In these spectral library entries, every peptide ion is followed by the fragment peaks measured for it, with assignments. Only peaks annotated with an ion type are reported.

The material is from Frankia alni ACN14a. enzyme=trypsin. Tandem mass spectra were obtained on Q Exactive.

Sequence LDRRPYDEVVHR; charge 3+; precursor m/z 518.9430
	m/z=754.387, I=82 <y6>
	m/z=712.856, I=212 <y11-NH3^2>
	m/z=690.855, I=269 <b11^2>
	m/z=639.359, I=437 <y5>
	m/z=622.328, I=290 <b10^2>
	m/z=576.798, I=83 <y9-H2O^2>
	m/z=572.792, I=148 <b9^2>
	m/z=523.256, I=209 <b8^2>
	m/z=513.271, I=375 <parent-NH3^3>
	m/z=512.939, I=160 <parent-H2O^3>
	m/z=510.316, I=202 <y4>
	m/z=458.735, I=683 <b7^2>
	m/z=450.227, I=98 <b7-NH3^2>
	m/z=442.906, I=999 <y10^3>
	m/z=411.248, I=208 <y3>
	m/z=312.179, I=108 <y2>
	m/z=271.164, I=153 <b4^2>
	m/z=175.119, I=946 <y1>
	m/z=110.072, I=519 <immonium H>
Conf.: 0.99